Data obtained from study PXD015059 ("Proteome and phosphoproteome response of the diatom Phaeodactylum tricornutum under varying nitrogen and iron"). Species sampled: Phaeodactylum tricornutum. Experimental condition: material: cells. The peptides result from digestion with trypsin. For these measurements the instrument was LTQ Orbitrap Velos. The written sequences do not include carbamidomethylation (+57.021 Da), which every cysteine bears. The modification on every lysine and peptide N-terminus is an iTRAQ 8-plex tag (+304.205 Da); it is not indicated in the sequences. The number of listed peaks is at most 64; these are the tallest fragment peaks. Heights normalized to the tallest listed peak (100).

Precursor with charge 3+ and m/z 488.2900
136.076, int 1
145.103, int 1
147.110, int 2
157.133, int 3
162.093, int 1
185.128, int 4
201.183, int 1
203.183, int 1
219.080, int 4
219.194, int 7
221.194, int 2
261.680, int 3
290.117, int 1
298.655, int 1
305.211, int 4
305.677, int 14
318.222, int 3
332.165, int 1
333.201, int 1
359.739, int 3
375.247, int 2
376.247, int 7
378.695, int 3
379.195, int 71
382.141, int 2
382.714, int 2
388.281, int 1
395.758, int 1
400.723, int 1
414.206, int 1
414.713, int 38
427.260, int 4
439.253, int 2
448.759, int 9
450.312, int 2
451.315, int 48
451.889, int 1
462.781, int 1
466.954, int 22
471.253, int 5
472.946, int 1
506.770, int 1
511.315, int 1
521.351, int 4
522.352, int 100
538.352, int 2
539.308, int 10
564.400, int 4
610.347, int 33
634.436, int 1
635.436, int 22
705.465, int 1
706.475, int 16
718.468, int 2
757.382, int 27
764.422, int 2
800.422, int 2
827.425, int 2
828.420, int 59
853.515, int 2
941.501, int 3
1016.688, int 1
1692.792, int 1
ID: AYAM(ox)ALAK (99%)
Mods: oxidation on M4; Calculated monoisotopic mass: 1461.8475 Da; Precursor error: +0.5 ppm; Intensity explained: 67%; Protein match: Uncharacterized protein (PTTT1_LOCUS27385, A0A8J9X7Q4); Species: Phaeodactylum tricornutum
Peak annotations:
| m/z | ion |
|---|---|
| 136.076 | imm Y |
| 157.133 | internal-AL-CO |
| 185.128 | internal-AL |
| 219.080 | internal-AM(ox) |
| 261.680 | y2^2 |
| 290.117 | internal-AM(ox)A |
| 305.211 | whole tag |
| 318.222 | y3^2 |
| 332.165 | internal-M(ox)AL |
| 376.247 | b1 |
| 382.141 | internal-YAM(ox) |
| 427.260 | y5^2 |
| 451.315 | y1 |
| 462.781 | y6^2 |
| 466.954 | precursor-CH4SO^3 |
| 511.315 | a2 |
| 522.352 | y2 |
| 539.308 | b2 |
| 610.347 | b3 |
| 635.436 | y3 |
| 706.475 | y4 |
| 757.382 | b4 |
| 764.422 | b5-CH4SO |
| 800.422 | a5 |
| 828.420 | b5 |
| 853.515 | y5 |
| 941.501 | b6 |